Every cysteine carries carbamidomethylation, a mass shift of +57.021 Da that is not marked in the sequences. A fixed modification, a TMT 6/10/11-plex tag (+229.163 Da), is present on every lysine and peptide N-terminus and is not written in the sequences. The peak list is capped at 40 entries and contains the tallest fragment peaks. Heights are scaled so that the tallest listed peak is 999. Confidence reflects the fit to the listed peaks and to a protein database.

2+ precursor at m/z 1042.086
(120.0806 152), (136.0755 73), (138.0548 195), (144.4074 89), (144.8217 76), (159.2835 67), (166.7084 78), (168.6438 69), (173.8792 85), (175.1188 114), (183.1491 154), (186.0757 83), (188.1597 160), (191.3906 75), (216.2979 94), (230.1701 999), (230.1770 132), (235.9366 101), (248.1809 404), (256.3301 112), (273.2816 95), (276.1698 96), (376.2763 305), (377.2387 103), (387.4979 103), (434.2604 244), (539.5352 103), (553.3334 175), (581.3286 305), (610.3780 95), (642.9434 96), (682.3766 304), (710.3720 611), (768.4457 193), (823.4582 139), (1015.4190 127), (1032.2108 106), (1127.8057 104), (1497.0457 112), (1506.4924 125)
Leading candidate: FGFELPQGPLGTSFK (very high)
Calculated mass: 2082.1556 Da | Explained intensity: 53% | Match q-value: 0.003 | Protein: Thioredoxin-interacting protein (Txnip, Q5M7W1) | Protein's organism: Rattus norvegicus | Precursor neutral mass: 2082.157 Da
Interpreted peaks: whole tag at 230.1701; b4 at 710.3720; y1 at 376.2763; b3 at 581.3286; a4 at 682.3766; b2 at 434.2604; y5 at 768.4457; a3 at 553.3334; immonium F at 120.0806; b5 at 823.4582; b1 at 377.2387; y3 at 610.3780

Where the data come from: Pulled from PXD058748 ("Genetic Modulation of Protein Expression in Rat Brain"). The biological source of the sample is Rattus norvegicus. Digestion enzyme: trypsin. Which instrument and fragmentation? Orbitrap Fusion and HCD.